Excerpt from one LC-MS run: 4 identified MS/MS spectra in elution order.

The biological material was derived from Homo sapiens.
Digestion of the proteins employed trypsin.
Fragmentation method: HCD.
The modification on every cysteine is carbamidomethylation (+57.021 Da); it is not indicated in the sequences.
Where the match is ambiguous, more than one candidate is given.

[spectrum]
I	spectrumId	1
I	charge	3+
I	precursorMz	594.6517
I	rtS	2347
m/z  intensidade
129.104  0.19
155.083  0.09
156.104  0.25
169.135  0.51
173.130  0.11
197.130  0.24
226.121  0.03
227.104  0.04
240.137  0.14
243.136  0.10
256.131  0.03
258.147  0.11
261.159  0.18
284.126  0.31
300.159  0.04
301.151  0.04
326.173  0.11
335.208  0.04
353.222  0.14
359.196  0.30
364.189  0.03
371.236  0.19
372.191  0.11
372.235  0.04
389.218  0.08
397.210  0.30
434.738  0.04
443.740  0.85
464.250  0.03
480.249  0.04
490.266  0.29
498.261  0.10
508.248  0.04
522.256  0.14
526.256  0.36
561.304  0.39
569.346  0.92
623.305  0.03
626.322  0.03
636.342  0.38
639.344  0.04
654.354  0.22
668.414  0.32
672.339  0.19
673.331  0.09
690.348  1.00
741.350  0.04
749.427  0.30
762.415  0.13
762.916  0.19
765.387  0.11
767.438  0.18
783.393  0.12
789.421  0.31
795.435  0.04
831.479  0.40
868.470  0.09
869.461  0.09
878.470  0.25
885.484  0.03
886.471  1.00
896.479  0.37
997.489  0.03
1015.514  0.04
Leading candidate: EKLPGELEPVQ(deam)ATQNK - high
Formula: C77H128N20O28 | Source protein: Eukaryotic translation initiation factor 3 subunit G (EIF3G, O75821)
Peak labels:
129.104  y1-H2O
155.083  int PG
169.135  int PV-CO
197.130  int PV
227.104  int EP
240.137  b2-H2O
243.136  int EL
258.147  b2
261.159  y2
284.126  int PGE
300.159  int GEL
301.151  int ATQ
326.173  int EPV
353.222  b3-H2O
371.236  b3
372.191  y3-NH3
389.218  y3
397.210  int LPGE
434.738  y8-H2O^2
443.740  y8^2
490.266  y4
498.261  int PVQ(deam)AT
526.256  int PGELE
561.304  y5
623.305  int PGELEP
626.322  int PVQ(deam)ATQ
636.342  b6-H2O
654.354  b6
672.339  y6-H2O
690.348  y6
749.427  b7-H2O
767.438  b7
789.421  y7
878.470  b8-H2O
886.471  y8
896.479  b8
1015.514  y9

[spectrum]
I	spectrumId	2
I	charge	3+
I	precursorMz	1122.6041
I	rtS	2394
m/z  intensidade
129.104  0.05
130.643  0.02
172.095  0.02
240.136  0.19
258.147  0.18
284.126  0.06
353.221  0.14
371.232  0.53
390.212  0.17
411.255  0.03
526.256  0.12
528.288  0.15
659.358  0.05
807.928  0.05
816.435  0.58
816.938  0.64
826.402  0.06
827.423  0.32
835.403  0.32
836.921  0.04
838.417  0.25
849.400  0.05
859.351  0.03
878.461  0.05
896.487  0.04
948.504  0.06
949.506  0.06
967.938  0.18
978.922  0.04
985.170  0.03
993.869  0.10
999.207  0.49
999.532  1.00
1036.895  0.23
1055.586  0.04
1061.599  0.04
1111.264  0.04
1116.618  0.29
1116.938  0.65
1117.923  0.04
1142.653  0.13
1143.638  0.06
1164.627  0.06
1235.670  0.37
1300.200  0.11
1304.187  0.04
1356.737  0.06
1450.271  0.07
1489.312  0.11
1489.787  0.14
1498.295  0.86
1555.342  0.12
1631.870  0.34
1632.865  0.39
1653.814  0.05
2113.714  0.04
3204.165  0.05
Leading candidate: EKLPGELEPVQATQNKTGKYVPPSLRDGASR - fairly high
Formula: C146H241N43O48 | Source protein: Eukaryotic translation initiation factor 3 subunit G (EIF3G, O75821)
Peak labels:
240.136  b2-H2O
258.147  b2
284.126  int PGE
353.221  b3-H2O
371.232  b3
390.212  y4
526.256  int PGELE
528.288  y10^2
659.358  y12^2
878.461  b8-H2O
896.487  b8
1036.895  y29^3
1116.618  parent-H2O^3
1116.938  parent-NH3^3
1235.670  y23^2
1300.200  y24^2
1356.737  y25^2
1489.787  y28-NH3^2
1498.295  y28^2

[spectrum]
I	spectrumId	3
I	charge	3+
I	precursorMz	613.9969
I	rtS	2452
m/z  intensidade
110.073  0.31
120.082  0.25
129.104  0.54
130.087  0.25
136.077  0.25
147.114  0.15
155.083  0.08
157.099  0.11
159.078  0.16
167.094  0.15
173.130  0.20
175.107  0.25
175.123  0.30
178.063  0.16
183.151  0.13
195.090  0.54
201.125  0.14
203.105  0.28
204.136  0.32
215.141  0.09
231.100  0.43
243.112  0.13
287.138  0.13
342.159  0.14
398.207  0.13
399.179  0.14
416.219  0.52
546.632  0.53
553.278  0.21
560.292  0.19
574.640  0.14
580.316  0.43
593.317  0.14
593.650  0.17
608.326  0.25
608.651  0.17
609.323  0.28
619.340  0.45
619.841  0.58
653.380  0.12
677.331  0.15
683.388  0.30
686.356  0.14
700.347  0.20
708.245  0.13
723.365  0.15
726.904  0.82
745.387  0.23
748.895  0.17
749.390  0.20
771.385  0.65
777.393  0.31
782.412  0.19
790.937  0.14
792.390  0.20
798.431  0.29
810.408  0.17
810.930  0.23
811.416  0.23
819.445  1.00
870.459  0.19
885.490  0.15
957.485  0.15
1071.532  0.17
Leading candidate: TTGQSKGFAFISFHRR - fairly high
Formula: C83H126N26O22 | Source protein: Eukaryotic translation initiation factor 3 subunit G (EIF3G, O75821)
Peak labels:
110.073  imm H
120.082  imm F
175.107  a2
175.123  y1
203.105  b2
287.138  int TGQ
546.632  y14^3
580.316  y15^3
608.326  parent-NH3^3
619.340  y10^2
619.841  y10^2 iso1
683.388  y11^2
726.904  y12^2
790.937  y13^2
810.930  y14-NH3^2
819.445  y14^2

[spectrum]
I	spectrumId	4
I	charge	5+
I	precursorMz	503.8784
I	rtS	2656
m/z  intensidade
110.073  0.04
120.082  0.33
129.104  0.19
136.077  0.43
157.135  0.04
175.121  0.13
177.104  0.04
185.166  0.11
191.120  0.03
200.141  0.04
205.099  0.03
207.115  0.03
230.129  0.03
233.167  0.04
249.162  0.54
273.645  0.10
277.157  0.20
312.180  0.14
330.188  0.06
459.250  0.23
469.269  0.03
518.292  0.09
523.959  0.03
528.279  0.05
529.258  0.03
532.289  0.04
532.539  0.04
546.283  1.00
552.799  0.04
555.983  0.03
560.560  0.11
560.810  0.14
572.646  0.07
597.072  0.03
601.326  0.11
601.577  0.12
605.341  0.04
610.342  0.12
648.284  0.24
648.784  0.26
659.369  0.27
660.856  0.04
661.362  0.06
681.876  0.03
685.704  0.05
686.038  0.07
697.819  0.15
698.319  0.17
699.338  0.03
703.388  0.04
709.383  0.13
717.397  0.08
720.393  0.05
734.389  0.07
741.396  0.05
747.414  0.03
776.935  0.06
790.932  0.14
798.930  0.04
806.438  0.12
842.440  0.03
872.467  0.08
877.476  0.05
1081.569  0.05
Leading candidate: IYLAKDKTTGQSKGFAFISFHR - high
Formula: C117H179N31O31 | Source protein: Eukaryotic translation initiation factor 3 subunit G (EIF3G, O75821)
Peak labels:
110.073  imm H
120.082  imm F
136.077  imm Y
175.121  y1
177.104  int GF-CO
200.141  int AK
205.099  int GF
230.129  y3^2
249.162  a2
273.645  y4^2
277.157  b2
312.180  y2
330.188  y5^2
459.250  y3
528.279  y14^3
529.258  y4-NH3
546.283  y4
605.341  y10^2
610.342  b11^2
659.369  y5
685.704  y18^3
686.038  y18^3 iso1
709.383  y19^3
741.396  y13^2
806.438  y6
842.440  y15^2
877.476  y7
1081.569  y9